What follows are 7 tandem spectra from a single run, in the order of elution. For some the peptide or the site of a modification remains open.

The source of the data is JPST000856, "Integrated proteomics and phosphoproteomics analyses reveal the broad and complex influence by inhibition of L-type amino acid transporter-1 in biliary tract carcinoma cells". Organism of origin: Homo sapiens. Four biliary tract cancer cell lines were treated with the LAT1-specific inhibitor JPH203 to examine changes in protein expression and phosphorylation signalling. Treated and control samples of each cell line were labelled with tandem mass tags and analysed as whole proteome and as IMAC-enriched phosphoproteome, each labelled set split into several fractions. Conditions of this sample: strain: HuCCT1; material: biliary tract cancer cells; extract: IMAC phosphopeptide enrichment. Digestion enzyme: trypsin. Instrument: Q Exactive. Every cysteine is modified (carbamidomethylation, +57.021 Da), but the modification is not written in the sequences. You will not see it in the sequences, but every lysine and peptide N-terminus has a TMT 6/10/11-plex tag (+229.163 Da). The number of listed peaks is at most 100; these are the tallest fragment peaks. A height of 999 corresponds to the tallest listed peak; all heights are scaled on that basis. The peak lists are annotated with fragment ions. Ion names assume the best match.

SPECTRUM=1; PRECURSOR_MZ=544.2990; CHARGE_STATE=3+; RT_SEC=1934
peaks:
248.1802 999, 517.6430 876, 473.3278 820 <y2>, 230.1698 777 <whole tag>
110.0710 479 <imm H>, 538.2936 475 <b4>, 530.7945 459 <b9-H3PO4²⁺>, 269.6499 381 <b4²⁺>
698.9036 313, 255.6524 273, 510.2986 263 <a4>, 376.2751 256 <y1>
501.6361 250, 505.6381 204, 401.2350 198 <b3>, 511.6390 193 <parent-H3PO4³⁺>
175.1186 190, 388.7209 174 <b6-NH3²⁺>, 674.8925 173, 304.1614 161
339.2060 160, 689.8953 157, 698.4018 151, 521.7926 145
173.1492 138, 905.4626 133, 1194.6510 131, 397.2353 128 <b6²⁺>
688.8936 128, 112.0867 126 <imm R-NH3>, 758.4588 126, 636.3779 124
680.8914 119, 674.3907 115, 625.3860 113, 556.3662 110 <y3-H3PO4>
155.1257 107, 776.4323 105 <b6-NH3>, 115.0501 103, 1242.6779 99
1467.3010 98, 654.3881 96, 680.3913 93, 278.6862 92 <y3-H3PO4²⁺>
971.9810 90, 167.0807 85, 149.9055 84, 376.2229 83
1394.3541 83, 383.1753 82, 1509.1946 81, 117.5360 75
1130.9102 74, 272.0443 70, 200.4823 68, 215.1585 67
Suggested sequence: GGGHVRPST(+79.97)PK
Probability correct: 98%
Competing matches: none in contention
Cleavages seen: 5 of 10; Source protein: Protein phosphatase 1 regulatory subunit 26 (PPP1R26, Q5T8A7); Protein positions: 598-608

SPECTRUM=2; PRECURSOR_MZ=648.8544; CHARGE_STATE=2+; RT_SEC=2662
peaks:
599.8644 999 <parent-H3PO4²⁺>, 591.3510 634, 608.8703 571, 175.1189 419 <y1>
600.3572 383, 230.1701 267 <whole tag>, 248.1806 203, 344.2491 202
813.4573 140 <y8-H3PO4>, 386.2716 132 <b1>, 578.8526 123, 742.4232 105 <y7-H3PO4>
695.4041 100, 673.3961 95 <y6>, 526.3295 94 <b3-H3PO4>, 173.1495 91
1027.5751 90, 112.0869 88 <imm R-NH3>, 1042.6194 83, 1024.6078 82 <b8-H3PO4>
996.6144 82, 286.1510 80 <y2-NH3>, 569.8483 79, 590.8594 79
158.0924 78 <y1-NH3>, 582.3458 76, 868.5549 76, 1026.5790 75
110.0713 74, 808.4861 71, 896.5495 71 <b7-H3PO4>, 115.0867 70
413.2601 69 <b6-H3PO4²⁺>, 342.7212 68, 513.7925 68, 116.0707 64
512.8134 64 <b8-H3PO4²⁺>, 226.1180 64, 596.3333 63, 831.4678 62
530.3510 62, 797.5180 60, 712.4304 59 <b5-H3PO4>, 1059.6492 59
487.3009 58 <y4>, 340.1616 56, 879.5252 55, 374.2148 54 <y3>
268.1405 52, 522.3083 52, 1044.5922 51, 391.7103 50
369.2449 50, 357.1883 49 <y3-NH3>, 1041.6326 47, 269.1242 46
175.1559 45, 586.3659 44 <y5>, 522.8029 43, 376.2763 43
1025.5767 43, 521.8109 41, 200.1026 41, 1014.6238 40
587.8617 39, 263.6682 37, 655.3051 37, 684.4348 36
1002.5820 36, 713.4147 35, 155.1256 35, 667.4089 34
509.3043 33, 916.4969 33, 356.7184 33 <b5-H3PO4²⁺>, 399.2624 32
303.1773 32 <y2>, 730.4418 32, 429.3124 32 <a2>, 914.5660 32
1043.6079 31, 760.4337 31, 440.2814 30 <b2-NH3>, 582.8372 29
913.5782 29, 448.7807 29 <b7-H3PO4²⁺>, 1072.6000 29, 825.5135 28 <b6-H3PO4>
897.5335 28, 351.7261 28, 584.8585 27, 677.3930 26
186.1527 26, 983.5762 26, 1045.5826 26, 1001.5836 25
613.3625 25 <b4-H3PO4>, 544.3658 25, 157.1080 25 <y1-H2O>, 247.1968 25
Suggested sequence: RAS(+79.97)SVLAQR
Probability correct: 98%
Competing matches: none in contention
Cleavages seen: 7 of 8; Source protein: Etoposide-induced protein 2.4 homolog (EI24, O14681); Protein positions: 44-52

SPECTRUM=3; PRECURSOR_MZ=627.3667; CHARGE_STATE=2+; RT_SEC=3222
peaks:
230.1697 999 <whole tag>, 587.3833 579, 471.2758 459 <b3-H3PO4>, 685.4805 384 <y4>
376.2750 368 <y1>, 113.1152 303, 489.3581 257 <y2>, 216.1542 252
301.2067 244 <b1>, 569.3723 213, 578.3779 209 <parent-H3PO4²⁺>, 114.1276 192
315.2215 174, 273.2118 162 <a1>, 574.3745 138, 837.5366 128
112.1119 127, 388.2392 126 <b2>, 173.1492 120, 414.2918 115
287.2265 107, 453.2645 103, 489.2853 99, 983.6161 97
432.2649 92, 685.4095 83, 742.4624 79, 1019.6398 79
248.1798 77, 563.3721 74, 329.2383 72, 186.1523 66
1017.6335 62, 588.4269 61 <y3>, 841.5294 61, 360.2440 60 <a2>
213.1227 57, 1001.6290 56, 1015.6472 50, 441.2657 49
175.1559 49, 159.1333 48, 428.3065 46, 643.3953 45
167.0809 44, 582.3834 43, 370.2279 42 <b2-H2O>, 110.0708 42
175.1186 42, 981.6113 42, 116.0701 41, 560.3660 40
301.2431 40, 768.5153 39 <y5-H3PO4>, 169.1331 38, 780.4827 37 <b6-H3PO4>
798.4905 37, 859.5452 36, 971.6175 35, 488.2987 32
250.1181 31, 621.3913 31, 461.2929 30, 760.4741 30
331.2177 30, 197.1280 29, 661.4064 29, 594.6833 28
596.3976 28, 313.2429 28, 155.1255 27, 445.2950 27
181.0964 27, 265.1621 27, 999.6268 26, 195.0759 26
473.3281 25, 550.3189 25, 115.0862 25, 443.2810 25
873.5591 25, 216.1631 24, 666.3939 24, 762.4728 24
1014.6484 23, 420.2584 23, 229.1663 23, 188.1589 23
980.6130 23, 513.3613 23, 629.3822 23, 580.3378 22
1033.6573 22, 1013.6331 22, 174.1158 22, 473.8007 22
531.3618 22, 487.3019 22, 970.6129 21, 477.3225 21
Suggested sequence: AST(+79.97)PVLK
Probability correct: 99%
Competing matches: none in contention
Cleavages seen: 6 of 6; Source protein: Transducin-like enhancer protein 1 (TLE1, Q04724); Protein positions: 310-316

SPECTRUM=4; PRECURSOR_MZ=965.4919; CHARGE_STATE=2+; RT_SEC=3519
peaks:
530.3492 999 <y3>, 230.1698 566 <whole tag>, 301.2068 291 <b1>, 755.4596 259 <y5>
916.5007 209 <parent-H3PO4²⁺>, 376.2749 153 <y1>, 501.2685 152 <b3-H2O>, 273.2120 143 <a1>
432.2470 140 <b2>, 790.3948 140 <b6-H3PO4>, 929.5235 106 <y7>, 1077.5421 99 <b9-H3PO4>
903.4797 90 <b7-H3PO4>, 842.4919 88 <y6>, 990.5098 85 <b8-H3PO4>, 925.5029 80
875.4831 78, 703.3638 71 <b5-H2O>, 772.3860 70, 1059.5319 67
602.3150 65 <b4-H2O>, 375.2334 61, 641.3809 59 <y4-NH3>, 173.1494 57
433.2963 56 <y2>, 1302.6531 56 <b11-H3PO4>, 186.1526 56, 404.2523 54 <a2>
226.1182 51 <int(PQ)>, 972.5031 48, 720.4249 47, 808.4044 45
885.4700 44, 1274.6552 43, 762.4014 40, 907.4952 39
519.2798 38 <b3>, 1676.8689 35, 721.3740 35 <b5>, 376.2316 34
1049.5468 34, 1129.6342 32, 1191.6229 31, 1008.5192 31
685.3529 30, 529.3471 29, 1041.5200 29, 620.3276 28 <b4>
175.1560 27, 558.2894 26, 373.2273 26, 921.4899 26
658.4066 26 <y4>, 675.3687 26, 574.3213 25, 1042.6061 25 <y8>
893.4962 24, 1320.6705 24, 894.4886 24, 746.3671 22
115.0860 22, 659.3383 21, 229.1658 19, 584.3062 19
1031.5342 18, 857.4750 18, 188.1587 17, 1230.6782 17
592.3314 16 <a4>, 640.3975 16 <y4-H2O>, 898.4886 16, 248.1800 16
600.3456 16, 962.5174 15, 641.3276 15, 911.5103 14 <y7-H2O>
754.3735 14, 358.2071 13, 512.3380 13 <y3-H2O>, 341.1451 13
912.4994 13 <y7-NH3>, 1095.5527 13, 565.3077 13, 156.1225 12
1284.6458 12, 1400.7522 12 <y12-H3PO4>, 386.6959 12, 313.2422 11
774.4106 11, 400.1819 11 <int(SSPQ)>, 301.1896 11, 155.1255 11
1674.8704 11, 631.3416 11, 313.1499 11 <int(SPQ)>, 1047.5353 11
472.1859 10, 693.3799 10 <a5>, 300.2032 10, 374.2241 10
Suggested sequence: AMSTTS(+79.97)ISSPQPGK
Probability correct: 45%
Competing matches: AMSTT(+79.97)SISSPQPGK (prob. 30%); AMST(+79.97)TSISSPQPGK (prob. 10%); AMSTTSIS(+79.97)SPQPGK (prob. 5%)
Source protein: Drebrin-like protein (DBNL, Q9UJU6); Protein positions: 267-280

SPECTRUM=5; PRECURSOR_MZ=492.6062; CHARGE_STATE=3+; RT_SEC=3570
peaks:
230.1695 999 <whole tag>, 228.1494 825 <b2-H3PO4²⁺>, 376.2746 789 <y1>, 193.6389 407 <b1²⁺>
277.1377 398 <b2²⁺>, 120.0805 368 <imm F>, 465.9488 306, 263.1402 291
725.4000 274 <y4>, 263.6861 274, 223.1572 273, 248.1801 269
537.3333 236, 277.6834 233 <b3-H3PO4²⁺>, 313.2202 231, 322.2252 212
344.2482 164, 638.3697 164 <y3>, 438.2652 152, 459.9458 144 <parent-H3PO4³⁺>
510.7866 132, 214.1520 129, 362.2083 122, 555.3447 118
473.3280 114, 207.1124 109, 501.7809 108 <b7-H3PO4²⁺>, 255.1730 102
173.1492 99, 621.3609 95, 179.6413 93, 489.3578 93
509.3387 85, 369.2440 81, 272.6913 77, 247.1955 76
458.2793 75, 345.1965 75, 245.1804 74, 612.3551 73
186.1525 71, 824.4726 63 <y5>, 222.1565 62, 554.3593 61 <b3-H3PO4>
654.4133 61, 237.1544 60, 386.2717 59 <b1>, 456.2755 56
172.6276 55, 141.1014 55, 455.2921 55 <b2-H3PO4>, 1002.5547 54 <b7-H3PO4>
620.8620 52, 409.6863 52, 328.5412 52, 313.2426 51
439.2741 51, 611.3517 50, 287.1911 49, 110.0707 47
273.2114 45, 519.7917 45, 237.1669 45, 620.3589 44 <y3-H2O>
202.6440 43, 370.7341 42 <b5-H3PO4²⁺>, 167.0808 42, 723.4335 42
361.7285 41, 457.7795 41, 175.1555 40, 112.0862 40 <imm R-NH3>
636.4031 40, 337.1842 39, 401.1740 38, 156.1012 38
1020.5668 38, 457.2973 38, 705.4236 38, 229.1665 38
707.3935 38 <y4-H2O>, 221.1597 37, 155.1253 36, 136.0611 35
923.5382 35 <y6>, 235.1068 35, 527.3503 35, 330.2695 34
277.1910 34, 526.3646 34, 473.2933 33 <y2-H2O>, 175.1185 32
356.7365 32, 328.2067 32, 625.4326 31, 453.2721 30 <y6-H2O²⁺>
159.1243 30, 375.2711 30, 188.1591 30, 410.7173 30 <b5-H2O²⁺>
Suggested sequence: RS(+79.97)VVSFDK
Probability correct: 99%
Competing matches: none in contention
Cleavages seen: 6 of 7; Source protein: Scaffold attachment factor B1 (SAFB, Q15424); Protein positions: 600-607

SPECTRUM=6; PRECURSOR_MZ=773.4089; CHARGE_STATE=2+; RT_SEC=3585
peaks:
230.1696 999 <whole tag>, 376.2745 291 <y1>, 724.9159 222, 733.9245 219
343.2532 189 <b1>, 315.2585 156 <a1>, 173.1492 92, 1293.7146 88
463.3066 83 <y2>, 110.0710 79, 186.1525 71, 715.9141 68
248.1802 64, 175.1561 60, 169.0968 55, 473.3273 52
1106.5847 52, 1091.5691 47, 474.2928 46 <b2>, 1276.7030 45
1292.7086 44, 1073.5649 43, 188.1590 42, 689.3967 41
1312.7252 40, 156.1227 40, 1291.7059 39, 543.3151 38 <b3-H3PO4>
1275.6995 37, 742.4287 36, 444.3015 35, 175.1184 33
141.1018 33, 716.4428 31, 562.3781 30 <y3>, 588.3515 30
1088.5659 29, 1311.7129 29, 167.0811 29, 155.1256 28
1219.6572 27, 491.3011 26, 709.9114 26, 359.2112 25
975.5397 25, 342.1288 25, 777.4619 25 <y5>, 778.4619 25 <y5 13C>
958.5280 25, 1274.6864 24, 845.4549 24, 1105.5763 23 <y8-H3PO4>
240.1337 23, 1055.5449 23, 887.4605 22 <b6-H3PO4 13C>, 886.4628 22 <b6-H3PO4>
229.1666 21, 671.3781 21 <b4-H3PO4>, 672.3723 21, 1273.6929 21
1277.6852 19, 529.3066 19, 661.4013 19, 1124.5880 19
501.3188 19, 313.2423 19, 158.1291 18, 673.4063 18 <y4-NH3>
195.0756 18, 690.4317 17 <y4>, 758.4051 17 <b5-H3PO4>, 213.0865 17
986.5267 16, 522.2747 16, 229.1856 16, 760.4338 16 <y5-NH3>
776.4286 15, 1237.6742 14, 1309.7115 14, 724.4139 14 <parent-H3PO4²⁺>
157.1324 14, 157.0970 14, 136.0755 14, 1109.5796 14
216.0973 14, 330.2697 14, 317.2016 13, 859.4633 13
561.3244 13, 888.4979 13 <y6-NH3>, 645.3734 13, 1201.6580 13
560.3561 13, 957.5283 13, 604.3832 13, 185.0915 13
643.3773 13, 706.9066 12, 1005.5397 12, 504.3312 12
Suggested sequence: IMS(+79.97)QSQVSK
Probability correct: 95%
Competing matches: none in contention
Cleavages seen: 7 of 8; Source protein: Double-strand break repair protein MRE11 (MRE11, P49959); Protein positions: 674-682

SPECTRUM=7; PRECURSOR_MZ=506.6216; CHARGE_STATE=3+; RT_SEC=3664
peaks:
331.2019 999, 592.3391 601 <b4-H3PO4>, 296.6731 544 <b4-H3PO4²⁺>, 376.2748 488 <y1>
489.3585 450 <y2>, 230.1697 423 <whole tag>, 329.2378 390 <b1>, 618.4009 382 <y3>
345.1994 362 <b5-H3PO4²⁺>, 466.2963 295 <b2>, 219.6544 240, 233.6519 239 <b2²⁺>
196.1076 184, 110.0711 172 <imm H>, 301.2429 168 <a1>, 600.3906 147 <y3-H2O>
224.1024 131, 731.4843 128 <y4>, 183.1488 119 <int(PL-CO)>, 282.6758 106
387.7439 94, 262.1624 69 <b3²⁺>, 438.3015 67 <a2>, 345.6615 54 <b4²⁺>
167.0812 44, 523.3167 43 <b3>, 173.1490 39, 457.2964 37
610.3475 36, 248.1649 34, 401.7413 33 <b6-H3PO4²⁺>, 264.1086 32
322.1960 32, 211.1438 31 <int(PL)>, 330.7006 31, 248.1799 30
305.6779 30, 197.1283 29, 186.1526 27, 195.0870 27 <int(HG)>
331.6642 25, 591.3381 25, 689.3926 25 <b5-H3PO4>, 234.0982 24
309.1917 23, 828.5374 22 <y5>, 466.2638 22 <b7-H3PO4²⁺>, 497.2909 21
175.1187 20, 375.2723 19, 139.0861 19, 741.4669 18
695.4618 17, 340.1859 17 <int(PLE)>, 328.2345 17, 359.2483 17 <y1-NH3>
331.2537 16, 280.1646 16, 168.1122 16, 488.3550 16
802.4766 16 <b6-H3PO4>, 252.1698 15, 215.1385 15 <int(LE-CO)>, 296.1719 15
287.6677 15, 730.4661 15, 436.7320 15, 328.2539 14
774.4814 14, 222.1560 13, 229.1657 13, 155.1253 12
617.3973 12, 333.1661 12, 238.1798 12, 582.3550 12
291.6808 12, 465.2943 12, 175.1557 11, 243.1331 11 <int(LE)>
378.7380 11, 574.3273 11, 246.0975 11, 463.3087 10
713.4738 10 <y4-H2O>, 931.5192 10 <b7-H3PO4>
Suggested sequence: VHGS(+79.97)PLELK
Probability correct: 99%
Competing matches: none in contention
Cleavages seen: 8 of 8; Source protein: LIM and calponin homology domains-containing protein 1 (LIMCH1, Q9UPQ0); Protein positions: 598-606